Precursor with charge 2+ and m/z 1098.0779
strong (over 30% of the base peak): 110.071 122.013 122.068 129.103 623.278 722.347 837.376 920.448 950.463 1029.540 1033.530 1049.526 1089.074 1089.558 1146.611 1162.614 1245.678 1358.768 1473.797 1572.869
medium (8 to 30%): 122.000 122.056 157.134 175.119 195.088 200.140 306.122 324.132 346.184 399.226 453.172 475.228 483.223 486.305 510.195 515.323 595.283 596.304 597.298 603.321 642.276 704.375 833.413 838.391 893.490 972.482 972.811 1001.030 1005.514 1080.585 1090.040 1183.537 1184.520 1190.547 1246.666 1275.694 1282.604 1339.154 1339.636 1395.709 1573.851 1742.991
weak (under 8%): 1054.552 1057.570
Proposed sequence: HGEEGIVDLVILSETKEGNR 0.99
Modified residues: none
Chemical formula: C93H155N27O34
Monoisotopic mass: 2194.1230 Da
Precursor mass error: +8.3 ppm
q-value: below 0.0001
Measured neutral mass: 2194.141 Da
Residues whose order the peaks leave open: G18-N19
Annotation: prec-H2O++ (1089.074) | prec-NH3++ (1089.558) | y10 (1146.611) | b6 (623.278) | b8 (837.376) | y9 (1033.530) | b10 (1049.526) | y8 (920.448) | y14 (1572.869) | y12 (1358.768) | b7 (722.347) | y19++ (1029.540) | y13 (1473.797) | b9 (950.463) | b11 (1162.614) | y11 (1245.678) | imm H (110.071) | b4 (453.172) | b12 (1275.694) | b2 (195.088) | y6 (704.375) | b3 (324.132) | a6 (595.283) | y3 (346.184) | y16 (1742.991) | b5 (510.195) | y18++ (1001.030) | b3-H2O (306.122) | y7 (833.413) | y4 (475.228) | y5 (603.321) | y1 (175.119) | int. EGIV (399.226)

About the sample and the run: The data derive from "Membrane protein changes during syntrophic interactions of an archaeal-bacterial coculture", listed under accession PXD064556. Organisms in this study: Nitratidesulfovibrio vulgaris str. Hildenborough and Methanococcus maripaludis S2. Protease used: trypsin. The peptide ions were fragmented by HCD; the mass spectrometer was Orbitrap Exploris 480.